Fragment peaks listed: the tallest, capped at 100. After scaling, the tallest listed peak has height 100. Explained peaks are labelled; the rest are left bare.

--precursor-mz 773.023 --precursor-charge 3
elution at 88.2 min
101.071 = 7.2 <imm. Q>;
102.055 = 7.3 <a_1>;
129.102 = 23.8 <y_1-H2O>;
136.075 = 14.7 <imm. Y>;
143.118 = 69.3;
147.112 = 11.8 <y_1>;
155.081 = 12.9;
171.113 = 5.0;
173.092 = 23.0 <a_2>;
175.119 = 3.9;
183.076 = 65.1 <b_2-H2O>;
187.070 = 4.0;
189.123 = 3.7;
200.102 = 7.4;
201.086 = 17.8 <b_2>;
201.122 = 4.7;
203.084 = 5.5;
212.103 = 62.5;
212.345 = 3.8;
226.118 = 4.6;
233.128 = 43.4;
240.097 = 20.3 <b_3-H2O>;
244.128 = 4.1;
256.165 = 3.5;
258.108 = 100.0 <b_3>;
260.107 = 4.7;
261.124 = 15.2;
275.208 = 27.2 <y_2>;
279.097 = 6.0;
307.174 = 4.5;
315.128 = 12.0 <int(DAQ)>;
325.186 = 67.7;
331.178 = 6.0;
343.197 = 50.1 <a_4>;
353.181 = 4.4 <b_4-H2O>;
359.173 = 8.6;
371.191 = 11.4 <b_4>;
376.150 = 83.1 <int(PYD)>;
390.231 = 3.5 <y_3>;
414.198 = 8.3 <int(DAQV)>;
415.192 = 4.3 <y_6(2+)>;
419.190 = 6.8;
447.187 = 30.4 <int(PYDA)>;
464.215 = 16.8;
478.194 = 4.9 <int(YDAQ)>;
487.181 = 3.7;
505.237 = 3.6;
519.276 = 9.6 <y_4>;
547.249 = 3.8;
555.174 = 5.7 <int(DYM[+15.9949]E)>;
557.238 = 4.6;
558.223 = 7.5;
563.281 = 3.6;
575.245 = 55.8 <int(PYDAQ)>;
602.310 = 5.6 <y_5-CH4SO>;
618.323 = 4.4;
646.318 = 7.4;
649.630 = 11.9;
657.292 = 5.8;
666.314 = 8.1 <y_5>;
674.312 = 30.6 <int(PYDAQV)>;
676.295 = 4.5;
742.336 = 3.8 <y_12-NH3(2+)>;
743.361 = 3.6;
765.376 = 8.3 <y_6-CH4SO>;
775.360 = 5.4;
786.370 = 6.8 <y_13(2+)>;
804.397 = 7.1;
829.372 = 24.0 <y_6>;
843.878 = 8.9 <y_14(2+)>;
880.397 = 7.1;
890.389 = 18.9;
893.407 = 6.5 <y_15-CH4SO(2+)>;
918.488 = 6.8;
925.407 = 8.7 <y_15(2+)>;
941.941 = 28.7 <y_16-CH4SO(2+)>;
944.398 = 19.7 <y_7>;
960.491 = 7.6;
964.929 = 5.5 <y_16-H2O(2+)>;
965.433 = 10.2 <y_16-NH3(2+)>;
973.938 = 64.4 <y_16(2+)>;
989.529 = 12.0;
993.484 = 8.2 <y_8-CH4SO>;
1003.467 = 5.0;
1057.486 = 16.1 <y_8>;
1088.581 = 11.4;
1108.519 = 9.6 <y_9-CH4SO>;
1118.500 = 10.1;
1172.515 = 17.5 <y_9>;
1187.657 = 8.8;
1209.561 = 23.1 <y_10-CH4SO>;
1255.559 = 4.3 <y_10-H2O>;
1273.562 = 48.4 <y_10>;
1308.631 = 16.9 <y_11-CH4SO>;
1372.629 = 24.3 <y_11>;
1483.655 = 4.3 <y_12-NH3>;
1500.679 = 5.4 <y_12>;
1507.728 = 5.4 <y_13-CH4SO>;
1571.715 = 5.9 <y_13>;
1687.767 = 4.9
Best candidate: EAGIPYDAQVTDIDYM[+15.9949]EDKK
Certainty: 99%
Mods: oxidation on M16; Molecular formula: C100H153N23O38S; Monoisotopic mass: 2316.0468 Da; Explained intensity: 65%; Bonds covered: 18 of 19; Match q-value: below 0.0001; Protein: Sucrase-isomaltase, intestinal (Sis, F8VQM5); Taxon: Mus musculus; Residues whose order the peaks leave open: E1-A2

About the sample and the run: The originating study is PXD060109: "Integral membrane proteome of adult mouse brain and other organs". The sample was sourced from Mus musculus. Sample conditions: genotype: wild type; material: intestine; extract: integral membrane fraction (carbonate-extracted); time: adult. Peptides were generated by digestion with trypsin.